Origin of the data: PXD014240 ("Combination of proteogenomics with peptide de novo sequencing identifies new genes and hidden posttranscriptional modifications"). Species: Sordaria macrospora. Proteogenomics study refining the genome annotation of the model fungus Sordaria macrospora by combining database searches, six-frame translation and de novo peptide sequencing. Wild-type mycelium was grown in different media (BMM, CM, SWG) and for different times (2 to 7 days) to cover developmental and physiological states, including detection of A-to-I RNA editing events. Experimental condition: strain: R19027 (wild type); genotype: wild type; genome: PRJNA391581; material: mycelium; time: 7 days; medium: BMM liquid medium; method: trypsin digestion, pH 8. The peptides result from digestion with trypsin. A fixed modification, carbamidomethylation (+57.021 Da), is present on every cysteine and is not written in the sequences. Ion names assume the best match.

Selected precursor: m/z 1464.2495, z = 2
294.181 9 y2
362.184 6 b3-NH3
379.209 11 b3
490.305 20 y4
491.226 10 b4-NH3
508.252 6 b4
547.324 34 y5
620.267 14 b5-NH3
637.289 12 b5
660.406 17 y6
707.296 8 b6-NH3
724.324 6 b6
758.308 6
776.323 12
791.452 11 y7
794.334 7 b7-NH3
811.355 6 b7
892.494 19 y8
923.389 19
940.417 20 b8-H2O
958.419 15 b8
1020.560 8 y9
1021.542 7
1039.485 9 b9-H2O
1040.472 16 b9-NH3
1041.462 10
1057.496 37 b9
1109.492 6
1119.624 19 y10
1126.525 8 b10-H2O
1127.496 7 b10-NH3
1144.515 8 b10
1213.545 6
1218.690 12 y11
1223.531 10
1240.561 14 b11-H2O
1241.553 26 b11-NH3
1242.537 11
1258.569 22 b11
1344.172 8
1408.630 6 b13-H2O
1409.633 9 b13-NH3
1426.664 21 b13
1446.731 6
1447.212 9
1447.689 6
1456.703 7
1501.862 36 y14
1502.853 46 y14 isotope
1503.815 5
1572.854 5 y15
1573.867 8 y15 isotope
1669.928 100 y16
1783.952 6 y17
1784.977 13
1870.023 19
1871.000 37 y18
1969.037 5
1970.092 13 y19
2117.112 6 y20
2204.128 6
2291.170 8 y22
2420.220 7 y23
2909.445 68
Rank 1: QLHEESSFVSNPAPSVVVQTMLGPVFK
Certainty: confident, 99%
Calculated monoisotopic mass: 2926.4899 Da | Intensity explained: 75% | Cleavages seen: 20 of 26 | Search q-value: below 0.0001 | Species: Sordaria macrospora | Observed mass: 2926.484 Da